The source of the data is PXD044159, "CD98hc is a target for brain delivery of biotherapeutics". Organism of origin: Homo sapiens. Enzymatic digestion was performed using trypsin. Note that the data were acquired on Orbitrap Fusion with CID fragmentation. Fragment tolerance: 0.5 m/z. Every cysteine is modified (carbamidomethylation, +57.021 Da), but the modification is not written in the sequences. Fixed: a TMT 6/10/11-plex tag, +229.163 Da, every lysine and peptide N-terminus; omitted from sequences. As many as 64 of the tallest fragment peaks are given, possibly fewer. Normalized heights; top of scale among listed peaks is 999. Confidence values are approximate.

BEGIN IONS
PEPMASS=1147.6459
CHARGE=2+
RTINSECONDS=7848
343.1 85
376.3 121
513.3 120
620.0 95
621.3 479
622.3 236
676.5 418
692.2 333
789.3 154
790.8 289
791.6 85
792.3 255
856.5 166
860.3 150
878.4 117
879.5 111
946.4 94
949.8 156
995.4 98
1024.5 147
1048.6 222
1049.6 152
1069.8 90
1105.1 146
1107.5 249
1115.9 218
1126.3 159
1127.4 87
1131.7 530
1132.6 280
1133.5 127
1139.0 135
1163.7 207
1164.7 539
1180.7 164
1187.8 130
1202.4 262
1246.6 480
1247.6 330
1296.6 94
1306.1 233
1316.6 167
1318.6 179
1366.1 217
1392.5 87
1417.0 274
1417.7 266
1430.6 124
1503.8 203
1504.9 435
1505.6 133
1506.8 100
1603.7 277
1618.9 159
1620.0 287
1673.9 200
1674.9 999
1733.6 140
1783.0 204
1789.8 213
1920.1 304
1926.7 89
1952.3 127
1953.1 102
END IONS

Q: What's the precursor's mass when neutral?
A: (m/z − 1.00728) × 2 = 2293.277 Da.

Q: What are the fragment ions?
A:
y1 +K 376.3
y2 +H 513.3
y3 +Y 676.5
y4 +I 789.3
y7 +TQI 1131.7
y8 +D 1246.6
y10 +GI 1417.0
y11 +S 1503.8
y13 +AV 1673.9
b1 +I 343.1
b3 +YD 621.3
b4 +A 692.2
b6 +VS 878.4
b8 +GI 1048.6
b9 +D 1163.7
b13 1618.9
b6-H2O 860.3
b3 M+1 622.3
b8 M+1 1049.6
y7 M+1 1132.6
y8 M+1 1247.6

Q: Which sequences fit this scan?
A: IYDAVSGIDTQIIYHK
Assignment confidence: very high, 99%

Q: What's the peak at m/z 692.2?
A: The m/z 692.2 peak is b4, meaning the first 4 residues (IYDA), charge 1+.

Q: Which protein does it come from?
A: Laminin subunit alpha-4 (LAMA4, Q16363), residues 651 to 666.

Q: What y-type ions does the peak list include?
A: y1, y2, y3, y4, y7, y8, y10, y11 and y13.